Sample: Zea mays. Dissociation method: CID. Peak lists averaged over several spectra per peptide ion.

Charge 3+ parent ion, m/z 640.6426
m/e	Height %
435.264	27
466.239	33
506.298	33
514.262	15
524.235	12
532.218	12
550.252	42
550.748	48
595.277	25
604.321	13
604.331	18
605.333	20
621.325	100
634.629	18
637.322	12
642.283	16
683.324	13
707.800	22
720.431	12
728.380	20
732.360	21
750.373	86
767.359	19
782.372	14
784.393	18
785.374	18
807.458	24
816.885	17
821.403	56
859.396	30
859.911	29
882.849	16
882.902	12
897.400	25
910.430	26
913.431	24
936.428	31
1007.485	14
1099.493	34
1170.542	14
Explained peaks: 435.264 = y3, 506.298 = y4, 621.325 = y5, 750.373 = y6, 821.403 = y7, 936.428 = y8, 1007.485 = y9, 642.283 = y11(2+), 767.359 = y13(2+), 859.396 = y15(2+), 524.235 = b5, 637.322 = b6, 784.393 = b7, 913.431 = b8, 1099.493 = b10, 550.252 = b10(2+), 1170.542 = b11, 707.800 = b13(2+), 604.321 = y5-NH3, 732.360 = y6-H2O, 634.629 = prec-H2O(3+), 550.748 = b10(2+) 13C, 859.911 = y15(2+) 13C
Matches:
- TTSPHLFEADAEDAFIR, probability 0.99
Modifications: none; Stretches of unproven order: S3-P4, F15-R17